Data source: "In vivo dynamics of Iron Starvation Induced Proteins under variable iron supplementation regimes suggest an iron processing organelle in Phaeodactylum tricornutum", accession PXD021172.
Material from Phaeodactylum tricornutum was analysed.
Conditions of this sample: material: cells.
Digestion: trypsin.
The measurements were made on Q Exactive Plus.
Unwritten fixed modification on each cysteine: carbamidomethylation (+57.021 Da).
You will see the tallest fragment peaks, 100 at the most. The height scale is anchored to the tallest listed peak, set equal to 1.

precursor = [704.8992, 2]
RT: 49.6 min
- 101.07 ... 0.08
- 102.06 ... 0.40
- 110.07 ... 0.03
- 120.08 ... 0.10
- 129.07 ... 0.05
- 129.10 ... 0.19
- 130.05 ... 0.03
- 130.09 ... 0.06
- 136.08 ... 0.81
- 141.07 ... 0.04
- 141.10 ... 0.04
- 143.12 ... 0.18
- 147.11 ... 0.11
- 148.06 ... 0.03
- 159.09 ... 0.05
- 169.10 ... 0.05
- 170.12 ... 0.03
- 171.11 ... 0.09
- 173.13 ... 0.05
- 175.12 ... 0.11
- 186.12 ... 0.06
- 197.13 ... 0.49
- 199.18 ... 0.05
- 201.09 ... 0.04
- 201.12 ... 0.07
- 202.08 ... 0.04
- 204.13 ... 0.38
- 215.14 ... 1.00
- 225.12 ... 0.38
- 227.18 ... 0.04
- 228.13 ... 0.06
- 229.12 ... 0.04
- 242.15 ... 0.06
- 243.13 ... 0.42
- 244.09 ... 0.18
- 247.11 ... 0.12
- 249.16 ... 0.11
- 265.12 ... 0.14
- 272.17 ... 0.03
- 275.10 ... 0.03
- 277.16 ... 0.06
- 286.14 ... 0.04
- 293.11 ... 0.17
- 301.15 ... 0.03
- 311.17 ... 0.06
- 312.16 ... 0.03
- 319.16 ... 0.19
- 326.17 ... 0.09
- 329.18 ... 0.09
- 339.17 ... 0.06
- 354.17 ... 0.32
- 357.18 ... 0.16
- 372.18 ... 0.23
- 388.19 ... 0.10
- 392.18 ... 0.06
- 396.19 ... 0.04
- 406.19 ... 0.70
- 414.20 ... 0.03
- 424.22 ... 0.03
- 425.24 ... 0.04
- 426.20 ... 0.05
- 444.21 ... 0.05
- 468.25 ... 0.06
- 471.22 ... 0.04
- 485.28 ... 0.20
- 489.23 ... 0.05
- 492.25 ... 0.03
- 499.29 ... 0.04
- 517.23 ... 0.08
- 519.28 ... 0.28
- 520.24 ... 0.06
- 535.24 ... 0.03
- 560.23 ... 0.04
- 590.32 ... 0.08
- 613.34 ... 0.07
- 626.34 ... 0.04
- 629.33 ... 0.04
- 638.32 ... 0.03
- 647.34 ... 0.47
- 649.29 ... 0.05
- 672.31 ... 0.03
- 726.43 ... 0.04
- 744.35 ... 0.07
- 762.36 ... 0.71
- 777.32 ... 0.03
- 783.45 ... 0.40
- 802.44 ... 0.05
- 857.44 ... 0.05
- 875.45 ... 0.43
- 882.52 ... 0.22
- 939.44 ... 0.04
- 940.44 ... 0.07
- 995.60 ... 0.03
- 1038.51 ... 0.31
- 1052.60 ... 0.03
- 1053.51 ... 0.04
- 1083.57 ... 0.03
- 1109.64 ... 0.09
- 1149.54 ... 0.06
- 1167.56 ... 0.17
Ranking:
1. GLEGGLVGLQPGGVR (prob. 90%)
Modified residues: none
Calculated monoisotopic mass: 1407.7834 Da
Precursor mass error: +0.3 ppm
Share of listed intensity explained: 18%
Bond coverage: 10 of 14
Protein match: peptidylprolyl isomerase (PTTT1_LOCUS14884, A0A8J9S3Z4)
Measured neutral mass: 1407.784 Da
Residues whose order the peaks leave open: G1-L2, P11-V14
Fragment assignments:
m/z 175.12: y(1) +R
m/z 485.28: y(5)
m/z 613.34: y(6) +Q
m/z 726.43: y(7) +L
m/z 783.45: y(8) +G
m/z 882.52: y(9) +V
m/z 995.60: y(10) +L
m/z 1109.64: y(12) +GG
m/z 171.11: b(2) +GL
m/z 357.18: b(4) +EG
m/z 414.20: b(5) +G
m/z 468.25: y(5)-NH3
m/z 339.17: b(4)-H2O
m/z 396.19: b(5)-H2O
m/z 143.12: a(2)
m/z 329.18: a(4)
m/z 101.07: Q immonium
m/z 102.06: E immonium